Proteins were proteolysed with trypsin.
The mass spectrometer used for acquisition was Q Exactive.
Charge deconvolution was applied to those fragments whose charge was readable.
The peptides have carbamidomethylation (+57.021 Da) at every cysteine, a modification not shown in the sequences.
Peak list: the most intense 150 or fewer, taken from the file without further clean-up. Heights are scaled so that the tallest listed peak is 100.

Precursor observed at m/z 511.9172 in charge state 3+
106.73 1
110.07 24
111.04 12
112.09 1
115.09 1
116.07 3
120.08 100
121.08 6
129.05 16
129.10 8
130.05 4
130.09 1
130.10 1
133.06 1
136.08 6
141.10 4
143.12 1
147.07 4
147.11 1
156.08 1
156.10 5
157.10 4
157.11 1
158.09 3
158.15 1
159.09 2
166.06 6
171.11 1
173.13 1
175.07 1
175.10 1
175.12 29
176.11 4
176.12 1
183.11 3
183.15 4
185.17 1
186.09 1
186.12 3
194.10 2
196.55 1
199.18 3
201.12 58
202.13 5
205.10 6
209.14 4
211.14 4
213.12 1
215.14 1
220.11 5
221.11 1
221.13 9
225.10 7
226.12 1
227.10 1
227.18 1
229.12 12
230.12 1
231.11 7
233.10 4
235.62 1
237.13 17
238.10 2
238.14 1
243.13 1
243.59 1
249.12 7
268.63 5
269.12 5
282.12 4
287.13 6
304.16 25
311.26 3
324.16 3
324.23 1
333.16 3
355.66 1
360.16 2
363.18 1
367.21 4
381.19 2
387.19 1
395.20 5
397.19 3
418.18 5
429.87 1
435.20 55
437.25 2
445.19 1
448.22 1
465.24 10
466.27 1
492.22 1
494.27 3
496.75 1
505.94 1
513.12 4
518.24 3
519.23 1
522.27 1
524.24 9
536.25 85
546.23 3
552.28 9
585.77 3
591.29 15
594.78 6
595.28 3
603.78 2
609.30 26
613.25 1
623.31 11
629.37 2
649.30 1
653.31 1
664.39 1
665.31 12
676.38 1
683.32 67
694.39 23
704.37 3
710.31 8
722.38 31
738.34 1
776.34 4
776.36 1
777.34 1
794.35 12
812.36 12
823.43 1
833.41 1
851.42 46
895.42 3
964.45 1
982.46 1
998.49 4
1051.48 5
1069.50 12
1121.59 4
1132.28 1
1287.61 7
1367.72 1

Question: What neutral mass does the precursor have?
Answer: Mass (neutral) 1532.730 Da, computed as (m/z − 1.00728) × 3.

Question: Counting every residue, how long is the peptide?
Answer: Its length is 13 residues.

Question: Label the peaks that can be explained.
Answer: [(175.12, "y1"), (304.16, "y2"), (435.20, "y3"), (536.25, "y4"), (268.63, "y4++"), (683.32, "y5"), (812.36, "y6"), (1069.50, "y9"), (603.78, "y10++"), (653.31, "y11++"), (229.12, "b2"), (465.24, "b4"), (552.28, "b5"), (609.30, "b6"), (722.38, "b7"), (851.42, "b8"), (998.49, "b9"), (157.11, "y1-H2O"), (158.09, "y1-NH3"), (287.13, "y2-NH3"), (418.18, "y3-NH3"), (518.24, "y4-H2O"), (519.23, "y4-NH3"), (665.31, "y5-H2O"), (333.16, "y5-H2O++"), (794.35, "y6-H2O"), (964.45, "y8-H2O"), (1051.48, "y9-H2O"), (594.78, "y10-H2O++"), (1287.61, "y11-H2O"), (591.29, "b6-H2O"), (704.37, "b7-H2O"), (833.41, "b8-H2O"), (201.12, "a2"), (437.25, "a4"), (694.39, "a7"), (823.43, "a8"), (143.12, "int. GL-CO"), (171.11, "int. GL"), (205.10, "int. TM-CO"), (209.14, "int. VH-CO"), (215.14, "int. LE-CO"), (221.13, "int. FT-CO"), (225.10, "int. HS"), (231.11, "int. FT-H2O"), (233.10, "int. TM"), (237.13, "int. VH"), (243.13, "int. LE"), (249.12, "int. FT"), (324.16, "int. VHS"), (381.19, "int. VHSG"), (387.19, "int. SGLE"), (395.20, "int. HSGL"), (110.07, "immonium H"), (112.09, "immonium R-NH3"), (120.08, "immonium F"), (121.08, "immonium F iso1"), (176.12, "y1 iso1"), (202.13, "a2 iso1"), (230.12, "b2 iso1"), (238.14, "int. VH iso1")]

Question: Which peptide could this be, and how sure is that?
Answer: DIVHSGLEFTMER
Probability correct: 99%
Next best: n/a

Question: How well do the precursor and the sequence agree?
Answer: By calculation the m/z is 511.9171, which means an error of +0.3 ppm.